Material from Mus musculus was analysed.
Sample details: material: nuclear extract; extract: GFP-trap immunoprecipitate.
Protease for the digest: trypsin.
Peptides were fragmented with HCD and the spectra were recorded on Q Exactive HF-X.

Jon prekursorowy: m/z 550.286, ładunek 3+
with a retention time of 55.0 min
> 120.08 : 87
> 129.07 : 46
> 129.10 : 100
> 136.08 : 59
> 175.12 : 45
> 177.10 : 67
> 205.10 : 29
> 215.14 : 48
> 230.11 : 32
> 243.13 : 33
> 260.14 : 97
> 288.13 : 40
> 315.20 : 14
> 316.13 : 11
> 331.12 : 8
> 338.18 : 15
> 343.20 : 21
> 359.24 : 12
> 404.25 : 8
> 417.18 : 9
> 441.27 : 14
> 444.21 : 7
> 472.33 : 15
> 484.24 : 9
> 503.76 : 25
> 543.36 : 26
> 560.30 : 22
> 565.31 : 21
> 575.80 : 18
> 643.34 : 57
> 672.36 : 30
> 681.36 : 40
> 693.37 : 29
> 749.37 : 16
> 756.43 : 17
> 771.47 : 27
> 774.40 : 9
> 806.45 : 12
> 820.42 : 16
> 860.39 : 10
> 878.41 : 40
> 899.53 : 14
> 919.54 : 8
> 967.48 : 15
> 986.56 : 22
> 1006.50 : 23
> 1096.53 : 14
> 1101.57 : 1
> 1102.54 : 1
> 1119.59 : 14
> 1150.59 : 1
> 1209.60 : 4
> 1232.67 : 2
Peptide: TWEILKEDETGSLK
Confidence: firm, 99%
Elemental formula: C73H117N17O26
Calculated monoisotopic mass: 1647.8356 Da
Bond coverage: 8 of 13
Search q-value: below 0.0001
Source protein: General transcription factor IIH subunit 2 (Gtf2h2, Q9JIB4)
Neutral mass: 1647.836 Da
Stretches of unproven order: D8-T10, G11-K14
Peaks accounted for:
y4 404.25
y7 +DET 749.37
y8 +E 878.41
y9 +K 1006.50
y9^2+ 503.76
y10 +L 1119.59
y10^2+ 560.30
y11 +I 1232.67
y12^2+ +E 681.36
y13^2+ +W 774.40
b2 +TW 288.13
b3 +E 417.18
b5 +IL 643.34
y1-H2O 129.10
y8-H2O 860.39
y10-H2O 1101.57
y12-H2O^2+ 672.36
a2 260.14